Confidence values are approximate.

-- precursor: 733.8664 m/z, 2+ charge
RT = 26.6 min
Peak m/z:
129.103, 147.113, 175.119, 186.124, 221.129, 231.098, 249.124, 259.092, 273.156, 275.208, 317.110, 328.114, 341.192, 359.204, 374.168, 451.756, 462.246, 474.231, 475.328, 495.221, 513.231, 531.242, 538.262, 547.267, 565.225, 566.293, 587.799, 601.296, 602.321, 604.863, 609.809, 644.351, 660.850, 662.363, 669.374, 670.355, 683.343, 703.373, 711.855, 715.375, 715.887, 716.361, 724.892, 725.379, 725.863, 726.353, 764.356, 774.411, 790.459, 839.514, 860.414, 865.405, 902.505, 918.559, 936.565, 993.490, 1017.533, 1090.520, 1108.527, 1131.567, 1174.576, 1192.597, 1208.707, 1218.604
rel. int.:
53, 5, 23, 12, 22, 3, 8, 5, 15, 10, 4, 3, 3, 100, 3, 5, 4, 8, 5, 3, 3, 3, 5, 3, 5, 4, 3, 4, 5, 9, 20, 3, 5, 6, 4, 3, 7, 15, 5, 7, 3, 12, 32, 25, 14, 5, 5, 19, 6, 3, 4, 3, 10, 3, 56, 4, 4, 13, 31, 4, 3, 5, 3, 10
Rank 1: TFSNDKATKDPSR [firm]
Modified residues: none; Calculated monoisotopic mass: 1465.7161 Da; Explained intensity: 48%; Bonds covered: 11 of 12; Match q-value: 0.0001; Taxon: Homo sapiens; Precursor neutral mass: 1465.718 Da; Order not fixed by the main ion series: P11-S12
Fragment matches: 175.12 [y1]; 221.13 [a2]; 249.12 [b2]; 317.11 [internal SND]; 341.19 [y3-18]; 359.20 [y3]; 374.17 [b7-17^2]; 451.76 [y8^2]; 474.23 [y4]; 565.23 [b5]; 566.29 [y10^2]; 601.30 [y11-17^2]; 602.32 [y5]; 609.81 [y11^2]; 683.34 [y12^2]; 703.37 [y6]; 764.36 [b7]; 774.41 [y7]; 865.41 [b8]; 902.51 [y8]; 1017.53 [y9]; 1090.52 [b10-18]; 1108.53 [b10]; 1131.57 [y10]; 1218.60 [y11]
Probably co-isolated: EESGKPGAHVTVKK, charge 2, m/z 733.90; its peaks: 147.11 [y1]; 259.09 [b2]; 275.21 [y2]; 475.33 [y4]; 531.24 [b5]; 839.51 [y8]; 936.57 [y9]; 1192.60 [b12]; 1208.71 [y12]

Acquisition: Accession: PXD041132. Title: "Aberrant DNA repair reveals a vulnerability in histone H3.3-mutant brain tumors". Organism of origin: Homo sapiens. Experimental condition: strain: U2OS; material: cells (histone gel bands from total extract). The protein sample was treated with trypsin for digestion. The instrument was Q Exactive HF, and the fragmentation method was HCD.